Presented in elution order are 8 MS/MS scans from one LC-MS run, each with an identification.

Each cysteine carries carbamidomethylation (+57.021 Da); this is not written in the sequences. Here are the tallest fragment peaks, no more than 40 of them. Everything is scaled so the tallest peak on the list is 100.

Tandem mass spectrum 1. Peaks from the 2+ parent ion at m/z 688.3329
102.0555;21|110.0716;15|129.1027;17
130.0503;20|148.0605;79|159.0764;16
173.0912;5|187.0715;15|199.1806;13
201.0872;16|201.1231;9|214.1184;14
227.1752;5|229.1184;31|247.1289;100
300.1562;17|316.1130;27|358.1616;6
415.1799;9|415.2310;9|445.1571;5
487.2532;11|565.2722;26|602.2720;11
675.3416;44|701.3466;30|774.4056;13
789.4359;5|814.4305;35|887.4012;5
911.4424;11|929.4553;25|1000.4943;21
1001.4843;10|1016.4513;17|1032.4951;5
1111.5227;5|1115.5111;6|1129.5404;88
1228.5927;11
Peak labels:
ion	m/z
y2	247.1289
b10	1129.5404
y1	148.0605
b7	814.4305
y2-H2O	229.1184
b6	701.3466
internal DAE	316.1130
b10^2	565.2722
b8	929.4553
imm E	102.0555
b9	1000.4943
y1-H2O	130.0503
internal IDA	300.1562
internal AE	201.0872
internal DA-CO	159.0764
internal DA	187.0715
b4	487.2532
b5	602.2720
b8-H2O	911.4424
internal DAEV	415.1799
y3-H2O	358.1616
internal DDDV	445.1571
internal AE-CO	173.0912
b10-H2O	1111.5227
Matches: {"KKDDDVIDAEVE": "99%"}

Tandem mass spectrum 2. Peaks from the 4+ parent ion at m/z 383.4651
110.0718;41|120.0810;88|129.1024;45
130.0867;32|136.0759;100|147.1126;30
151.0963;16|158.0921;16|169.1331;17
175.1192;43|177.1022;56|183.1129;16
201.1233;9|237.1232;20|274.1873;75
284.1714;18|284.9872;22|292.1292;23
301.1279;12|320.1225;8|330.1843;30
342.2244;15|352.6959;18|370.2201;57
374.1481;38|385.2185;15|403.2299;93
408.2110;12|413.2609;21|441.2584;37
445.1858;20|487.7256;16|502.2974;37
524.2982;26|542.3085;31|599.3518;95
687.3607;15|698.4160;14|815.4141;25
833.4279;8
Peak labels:
ion	m/z
imm Y	136.0759
y5	599.3518
y3	403.2299
b2-NH3^2	120.0810
y2	274.1873
b4	370.2201
b4-NH3^2	177.1022
y1	175.1192
b5	441.2584
y4	502.2974
b6	542.3085
b6-H2O	524.2982
b8-H2O	815.4141
internal YQ	292.1292
a5	413.2609
y1-NH3	158.0921
y3-H2O	385.2185
a4	342.2244
b7-H2O	687.3607
y6	698.4160
b8-H2O^2	408.2110
b8	833.4279
Matches: {"RVGGATYQVPVEVR": "99%"}

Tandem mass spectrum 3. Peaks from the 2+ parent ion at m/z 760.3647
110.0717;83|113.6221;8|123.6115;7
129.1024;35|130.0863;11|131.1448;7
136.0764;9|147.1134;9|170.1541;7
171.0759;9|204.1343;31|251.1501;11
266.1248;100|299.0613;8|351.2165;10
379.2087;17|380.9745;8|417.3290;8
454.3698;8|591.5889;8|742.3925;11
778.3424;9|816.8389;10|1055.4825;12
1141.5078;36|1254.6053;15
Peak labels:
ion	m/z
b3	266.1248
imm H	110.0717
y10	1141.5078
y1-H2O	129.1024
y2	204.1343
b4	379.2087
y11	1254.6053
y1-NH3	130.0863
b7	742.3925
internal HL	251.1501
a4	351.2165
imm Y	136.0764
y1	147.1134
y7	778.3424
Matches: {"AGHLSYLGDCEIGK": "90%"}

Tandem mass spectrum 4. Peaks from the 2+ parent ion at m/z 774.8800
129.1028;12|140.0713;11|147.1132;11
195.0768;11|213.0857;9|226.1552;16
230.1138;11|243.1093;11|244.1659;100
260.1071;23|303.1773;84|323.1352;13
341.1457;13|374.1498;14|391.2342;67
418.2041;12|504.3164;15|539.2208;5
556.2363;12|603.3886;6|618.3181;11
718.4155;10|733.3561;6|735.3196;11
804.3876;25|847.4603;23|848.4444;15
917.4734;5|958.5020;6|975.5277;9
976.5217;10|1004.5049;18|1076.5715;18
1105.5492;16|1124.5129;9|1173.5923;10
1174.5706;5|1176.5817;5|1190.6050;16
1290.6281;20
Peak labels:
ion	m/z
y2	244.1659
y3	391.2342
y7	847.4603
y9	1076.5715
y10	1190.6050
y2-H2O	226.1552
y4	504.3164
b3-H2O	341.1457
b5-H2O	556.2363
y1-H2O	129.1028
y1	147.1132
internal QN	243.1093
internal TQ	230.1138
y10-NH3	1173.5923
y6	718.4155
b2-H2O	213.0857
y8	975.5277
y8-NH3	958.5020
y5	603.3886
Matches: {"ETQNTQEDVIFPK": "99%"}

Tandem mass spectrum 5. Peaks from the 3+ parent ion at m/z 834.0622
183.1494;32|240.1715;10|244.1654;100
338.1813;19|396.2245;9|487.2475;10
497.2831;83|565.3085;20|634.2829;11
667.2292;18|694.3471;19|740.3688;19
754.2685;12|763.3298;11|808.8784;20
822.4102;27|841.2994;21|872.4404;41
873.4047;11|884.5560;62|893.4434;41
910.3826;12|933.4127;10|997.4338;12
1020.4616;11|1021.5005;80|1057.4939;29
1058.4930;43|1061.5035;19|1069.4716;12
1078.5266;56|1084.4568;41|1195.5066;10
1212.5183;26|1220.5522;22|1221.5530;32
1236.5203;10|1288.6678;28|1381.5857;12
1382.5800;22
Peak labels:
ion	m/z
y2	244.1654
b9	1021.5005
b10	1078.5266
y10	1084.4568
b8	893.4434
b12	1288.6678
b7	822.4102
y11	1212.5183
b5	565.3085
b3	338.1813
b6	694.3471
b10-NH3	1061.5035
y8	910.3826
y9	997.4338
y7	763.3298
y10-CH4SO	1020.4616
y6	634.2829
y11-NH3	1195.5066
y5	487.2475
internal QGPI	396.2245
Matches: {"VTHLNEQAQGPIQSSFEM(ox)GADPK": "99%"}

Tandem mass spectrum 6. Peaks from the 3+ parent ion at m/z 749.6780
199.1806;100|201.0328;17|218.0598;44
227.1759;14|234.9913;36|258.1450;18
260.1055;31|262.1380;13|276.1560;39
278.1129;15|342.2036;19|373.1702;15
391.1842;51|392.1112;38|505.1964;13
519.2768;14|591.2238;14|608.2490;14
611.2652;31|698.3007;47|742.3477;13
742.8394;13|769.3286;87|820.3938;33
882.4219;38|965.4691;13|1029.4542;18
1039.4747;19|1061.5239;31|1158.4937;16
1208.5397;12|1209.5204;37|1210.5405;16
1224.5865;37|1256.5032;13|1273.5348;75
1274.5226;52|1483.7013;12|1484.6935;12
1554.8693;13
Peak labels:
ion	m/z
y3	391.1842
b2	218.0598
y2	276.1560
y11	1224.5865
y15^2	820.3938
y10	1061.5239
y2-H2O	258.1450
y3-H2O	373.1702
b5	608.2490
y4	519.2768
b5-NH3	591.2238
y13^2	742.3477
Matches: {"GCYNLGVMQYNAQGTAKDEK": "90%"}
Likely co-fragmented peptide: LIDEM(ox)IASGYEDK, 2+, precursor 750.35. Ions: b2 227.1759, y2 262.1380, b3 342.2036, y5 611.2652, y6 698.3007, y8 882.4219, y9 1029.4542, y10 1158.4937, y11 1273.5348

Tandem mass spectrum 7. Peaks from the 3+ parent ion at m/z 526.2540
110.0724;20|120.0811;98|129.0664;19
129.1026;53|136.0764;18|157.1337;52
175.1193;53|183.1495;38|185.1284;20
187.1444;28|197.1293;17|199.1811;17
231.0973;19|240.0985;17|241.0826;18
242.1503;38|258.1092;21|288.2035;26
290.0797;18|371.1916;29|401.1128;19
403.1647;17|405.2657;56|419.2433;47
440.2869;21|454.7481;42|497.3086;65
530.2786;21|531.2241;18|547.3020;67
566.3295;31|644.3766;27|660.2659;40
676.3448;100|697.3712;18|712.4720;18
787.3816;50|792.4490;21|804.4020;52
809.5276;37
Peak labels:
ion	m/z
y5	676.3448
y4	547.3020
y1	175.1193
y6	804.4020
y6-NH3	787.3816
y3	419.2433
b5	660.2659
b2	242.1503
b3	371.1916
y2	288.2035
y4-NH3	530.2786
b4	531.2241
internal CEL	403.1647
Matches: {"IQECELQEQMIR": "99%"}

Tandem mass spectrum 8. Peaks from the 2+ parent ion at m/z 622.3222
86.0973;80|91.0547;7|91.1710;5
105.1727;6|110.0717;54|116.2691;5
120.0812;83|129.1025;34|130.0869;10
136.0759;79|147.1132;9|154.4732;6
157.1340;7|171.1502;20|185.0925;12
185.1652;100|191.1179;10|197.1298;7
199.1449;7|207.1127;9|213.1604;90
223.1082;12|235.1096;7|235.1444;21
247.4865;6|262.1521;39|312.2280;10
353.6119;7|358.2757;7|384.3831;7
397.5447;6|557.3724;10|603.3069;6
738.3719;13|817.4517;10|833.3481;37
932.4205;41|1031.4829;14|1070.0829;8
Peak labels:
ion	m/z
a2	185.1652
b2	213.1604
imm L/I	86.0973
imm Y	136.0759
y7	932.4205
y6	833.3481
y1-H2O	129.1025
internal VV-CO	171.1502
y8	1031.4829
b3	312.2280
y1-NH3	130.0869
y1	147.1132
internal YA-CO	207.1127
internal YA	235.1096
internal VV	199.1449
Matches: {"VLVVYCYAEK": "90%"}

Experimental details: Sample details: organism: Helicobacter pylori. Proteins were subjected to digestion with trypsin.